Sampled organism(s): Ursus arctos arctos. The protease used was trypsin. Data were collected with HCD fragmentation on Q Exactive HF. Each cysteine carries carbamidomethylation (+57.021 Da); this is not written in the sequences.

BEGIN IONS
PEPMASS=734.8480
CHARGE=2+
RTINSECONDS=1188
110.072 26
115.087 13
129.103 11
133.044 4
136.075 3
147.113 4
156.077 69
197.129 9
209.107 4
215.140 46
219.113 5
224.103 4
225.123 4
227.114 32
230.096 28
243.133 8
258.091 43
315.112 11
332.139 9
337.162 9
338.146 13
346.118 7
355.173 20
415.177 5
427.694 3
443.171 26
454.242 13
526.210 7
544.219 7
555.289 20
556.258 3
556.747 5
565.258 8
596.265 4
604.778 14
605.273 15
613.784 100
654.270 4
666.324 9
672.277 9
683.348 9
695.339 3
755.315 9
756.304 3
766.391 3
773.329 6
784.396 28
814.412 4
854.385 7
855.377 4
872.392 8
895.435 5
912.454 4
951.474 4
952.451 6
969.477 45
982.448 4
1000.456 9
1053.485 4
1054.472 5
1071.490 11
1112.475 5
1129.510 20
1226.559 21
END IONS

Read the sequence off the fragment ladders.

The precursor m/z of 734.8480 at charge 2+ translates to a neutral mass of 1467.681 Da.

y ladder as read from the C-terminus, with water plus a proton (19.018) as the base:
y1 156.077: +137.059 = H
y2 227.114: +71.037 = A
y3 355.173: +128.059 = Q
y4 454.242: +99.069 = V
y5 555.289: +101.047 = T
y6 683.348: +128.059 = Q
y7 784.396: +101.048 = T
y8 912.454: +128.058 = Q
y9 969.477: +57.023 = G
y10 1129.510: +160.033 = C(+57.02)
y11 1226.559: +97.049 = P
From the final y ion to the whole peptide (MH+): 242.13 = a gap consistent with E + L/I, or K + N

Sequence with mass gaps: [242.13]PCGQTQTVQAH.

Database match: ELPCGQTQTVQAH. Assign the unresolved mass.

- EL: calculated 242.127, observed 242.13
Whole peptide: calculated 1467.678 Da, measured 1467.681.

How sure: 0.99
Peak assignments:
imm H: 110.072
imm C(cam): 133.044
y1: 156.077
a2: 215.140
b2-H2O: 225.123
y2: 227.114
PC-CO internal: 230.096
b2: 243.133
PC internal: 258.091
PCG internal: 315.112
y3-H2O: 337.162
y3-NH3: 338.146
CGQ internal: 346.118
y3: 355.173
PCGQ internal: 443.171
y4: 454.242
PCGQT internal: 544.219
y5: 555.289
y10-NH3(2+): 556.747
y10(2+): 565.258
y11-H2O(2+): 604.778
y11-NH3(2+): 605.273
y11(2+): 613.784
y6-NH3: 666.324
PCGQTQ internal: 672.277
y6: 683.348
y7-H2O: 766.391
y7: 784.396
y8-NH3: 895.435
y8: 912.454
y9-H2O: 951.474
y9-NH3: 952.451
y9: 969.477
y10-NH3: 1112.475
y10: 1129.510
y11: 1226.559